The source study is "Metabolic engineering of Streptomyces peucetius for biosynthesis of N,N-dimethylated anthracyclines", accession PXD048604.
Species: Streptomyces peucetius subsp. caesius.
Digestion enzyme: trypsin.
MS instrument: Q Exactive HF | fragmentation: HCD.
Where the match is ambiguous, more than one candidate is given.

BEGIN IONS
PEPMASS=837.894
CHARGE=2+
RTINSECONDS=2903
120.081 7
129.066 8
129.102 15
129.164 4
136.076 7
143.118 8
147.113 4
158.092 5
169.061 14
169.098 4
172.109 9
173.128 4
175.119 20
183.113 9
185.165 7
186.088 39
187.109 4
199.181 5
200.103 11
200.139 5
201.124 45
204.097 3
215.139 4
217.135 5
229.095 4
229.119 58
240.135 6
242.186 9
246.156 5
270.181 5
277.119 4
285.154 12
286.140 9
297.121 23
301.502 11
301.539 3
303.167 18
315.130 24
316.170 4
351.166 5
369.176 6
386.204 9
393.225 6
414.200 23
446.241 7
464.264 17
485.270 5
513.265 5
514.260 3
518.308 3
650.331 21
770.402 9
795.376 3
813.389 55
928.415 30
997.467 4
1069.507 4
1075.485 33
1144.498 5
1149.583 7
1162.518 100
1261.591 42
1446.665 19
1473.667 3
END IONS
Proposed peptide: VEGQVSFDYGEAFAR, confident, 99%
Mods: none
Chemical formula: C75H107N19O25
Calculated monoisotopic mass: 1673.7686 Da
Bonds covered: 12 of 14
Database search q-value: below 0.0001
Residues whose order the peaks leave open: V1-E2, G10-E11
Ions assigned:
1162.52: y(10)
229.12: b(2)
813.39: y(7)
201.12: a(2)
1261.59: y(11)
186.09: internal GQ
1075.49: y(9)
928.42: y(8)
315.13: internal EGQ
414.20: b(4)
297.12: internal EGQ-H2O
650.33: y(6)
175.12: y(1)
1446.67: y(13)
464.26: y(4)
285.15: internal GQV
286.14: b(3)
386.20: a(4)
136.08: Imm-Y
120.08: Imm-F
393.23: y(3)
1144.50: y(10)-H2O
158.09: y(1)-NH3
246.16: y(2)
485.27: a(5)
513.27: b(5)
187.11: internal VS
169.10: internal VS-H2O
795.38: y(7)-H2O